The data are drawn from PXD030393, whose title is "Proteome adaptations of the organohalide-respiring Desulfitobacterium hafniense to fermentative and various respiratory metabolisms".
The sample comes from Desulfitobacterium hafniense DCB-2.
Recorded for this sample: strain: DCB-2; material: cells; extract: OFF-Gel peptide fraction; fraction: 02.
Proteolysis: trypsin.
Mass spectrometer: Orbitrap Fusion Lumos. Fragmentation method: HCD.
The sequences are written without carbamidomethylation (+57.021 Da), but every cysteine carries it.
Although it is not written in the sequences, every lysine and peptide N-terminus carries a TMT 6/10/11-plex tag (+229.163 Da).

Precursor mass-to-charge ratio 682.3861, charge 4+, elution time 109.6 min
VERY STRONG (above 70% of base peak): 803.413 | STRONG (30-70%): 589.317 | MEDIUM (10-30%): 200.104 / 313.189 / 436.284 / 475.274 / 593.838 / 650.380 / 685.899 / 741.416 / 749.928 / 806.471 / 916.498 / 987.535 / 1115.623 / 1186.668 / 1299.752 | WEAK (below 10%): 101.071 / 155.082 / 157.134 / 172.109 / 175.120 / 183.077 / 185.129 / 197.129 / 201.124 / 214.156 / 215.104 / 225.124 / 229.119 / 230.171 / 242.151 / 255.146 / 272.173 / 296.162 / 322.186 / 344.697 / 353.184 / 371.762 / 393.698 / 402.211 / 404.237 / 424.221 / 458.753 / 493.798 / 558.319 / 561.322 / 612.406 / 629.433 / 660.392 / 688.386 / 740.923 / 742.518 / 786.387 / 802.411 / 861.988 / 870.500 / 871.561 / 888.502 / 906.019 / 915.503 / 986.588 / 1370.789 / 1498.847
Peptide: SSANVDLAQLQALAEDEIKPR
Probability: 0.99
Mods: only the fixed ones
Monoisotopic mass: 2725.5016 Da
Mass error: +5.0 ppm
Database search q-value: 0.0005
Measured neutral mass: 2725.515 Da
Termini: one end was not made by the enzyme
Order not fixed by the main ion series: S1-S2
Peak assignments: y1 175.12 | y2 272.17 | y3 629.43 | y4 742.52 | y4^2 371.76 | y5 871.56 | y5^2 436.28 | y6 986.59 | y6^2 493.80 | y7 1115.62 | y7^2 558.32 | y8 1186.67 | y8^2 593.84 | y9 1299.75 | y9^2 650.38 | y10 1370.79 | y10^2 685.90 | y11 1498.85 | y11^2 749.93 | y12^2 806.47 | y13^2 870.50 | y14^2 906.02 | b2 404.24 | b3 475.27 | b4 589.32 | b5 688.39 | b6 803.41 | b7 916.50 | b8 987.54 | y2-NH3 255.15 | y3-NH3 612.41 | y11-H2O^2 740.92 | y11-NH3^2 741.42 | y13-NH3^2 861.99 | b6-NH3 786.39 | a4 561.32 | a5 660.39 | a7 888.50 | internal LA-CO 157.13 | internal AQ-CO 172.11 | internal LA 185.13 | internal AQ 200.10 | internal DL-CO 201.12 | internal QL-CO 214.16 | internal VD 215.10 | internal DL 229.12 | internal QL 242.15 | internal LAQ 313.19 | imm. Q 101.07 | cleaved tag 230.17